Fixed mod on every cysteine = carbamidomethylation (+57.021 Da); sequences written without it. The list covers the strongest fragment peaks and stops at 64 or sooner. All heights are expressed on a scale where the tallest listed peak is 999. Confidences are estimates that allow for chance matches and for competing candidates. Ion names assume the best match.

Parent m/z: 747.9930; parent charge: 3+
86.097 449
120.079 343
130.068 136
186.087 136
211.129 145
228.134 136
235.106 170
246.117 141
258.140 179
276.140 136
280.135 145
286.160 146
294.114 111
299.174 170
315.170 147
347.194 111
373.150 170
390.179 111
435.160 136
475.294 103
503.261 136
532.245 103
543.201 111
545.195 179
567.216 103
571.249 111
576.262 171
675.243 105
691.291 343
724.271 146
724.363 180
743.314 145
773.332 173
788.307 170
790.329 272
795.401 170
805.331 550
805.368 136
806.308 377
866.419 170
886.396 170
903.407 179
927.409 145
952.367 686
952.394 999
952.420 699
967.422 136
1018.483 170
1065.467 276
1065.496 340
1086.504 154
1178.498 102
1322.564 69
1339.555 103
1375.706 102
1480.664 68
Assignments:
mz,ion
86.097,immonium L/I
120.079,immonium F
130.068,y2-NH3++
186.087,int(NA)
228.134,b2
258.140,y2-H2O
299.174,b3
347.194,y3
390.179,int(NAGF)
503.261,b5
576.262,y5
691.291,y6
788.307,y7-NH3
790.329,b8
805.331,y7
886.396,b9-NH3
903.407,b9
952.394,y8
1065.496,y9
1339.555,y11
Proposed sequence: INAGFGDDLNCIFNDDNAEK (high, 99%)
Mods: only the fixed ones; Formula: C94H140N26O36S; Mass error: -3.2 ppm; Protein match: DNA-directed RNA polymerase II subunit RPB1 (POLR2A, P24928); Species: Homo sapiens

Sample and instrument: The sample originates from Homo sapiens. Conditions of this sample: strain: 585A1 induced pluripotent stem cell line; material: cells. The digest was prepared with trypsin. Spectra from TripleTOF 5600.